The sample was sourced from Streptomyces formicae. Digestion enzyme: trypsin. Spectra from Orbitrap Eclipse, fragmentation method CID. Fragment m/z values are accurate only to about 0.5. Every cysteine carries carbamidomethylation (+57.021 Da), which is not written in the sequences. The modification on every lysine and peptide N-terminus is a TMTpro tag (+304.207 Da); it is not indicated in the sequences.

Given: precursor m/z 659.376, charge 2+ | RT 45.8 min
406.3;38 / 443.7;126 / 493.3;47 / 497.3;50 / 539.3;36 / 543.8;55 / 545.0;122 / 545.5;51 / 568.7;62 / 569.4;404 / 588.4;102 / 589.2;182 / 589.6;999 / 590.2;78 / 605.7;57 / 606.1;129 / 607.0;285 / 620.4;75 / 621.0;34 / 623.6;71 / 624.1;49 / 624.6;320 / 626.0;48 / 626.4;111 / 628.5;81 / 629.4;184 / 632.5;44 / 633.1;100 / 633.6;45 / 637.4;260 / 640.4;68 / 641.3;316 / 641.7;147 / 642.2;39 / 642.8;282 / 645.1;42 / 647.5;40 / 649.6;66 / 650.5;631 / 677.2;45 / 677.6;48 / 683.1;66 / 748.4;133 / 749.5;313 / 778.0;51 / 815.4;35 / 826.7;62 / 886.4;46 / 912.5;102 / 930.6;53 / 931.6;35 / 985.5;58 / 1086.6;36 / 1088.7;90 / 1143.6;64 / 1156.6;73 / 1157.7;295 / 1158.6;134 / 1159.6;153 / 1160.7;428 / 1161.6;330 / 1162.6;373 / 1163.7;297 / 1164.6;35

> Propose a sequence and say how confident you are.
TTLEHVTGR (0.99)

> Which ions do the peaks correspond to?
569.4  y5
912.5  y8 +TLE
406.3  b1 +T
620.4  b3 +TL
749.5  b4 +E
886.4  b5 +H
985.5  b6 +V
1086.6  b7 +T
1143.6  b8 +G
650.5  precursor-H2O++

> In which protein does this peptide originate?
Redox-sensing transcriptional regulator QorR (KY5_5755c, A0A291QH54), residues 19 to 27.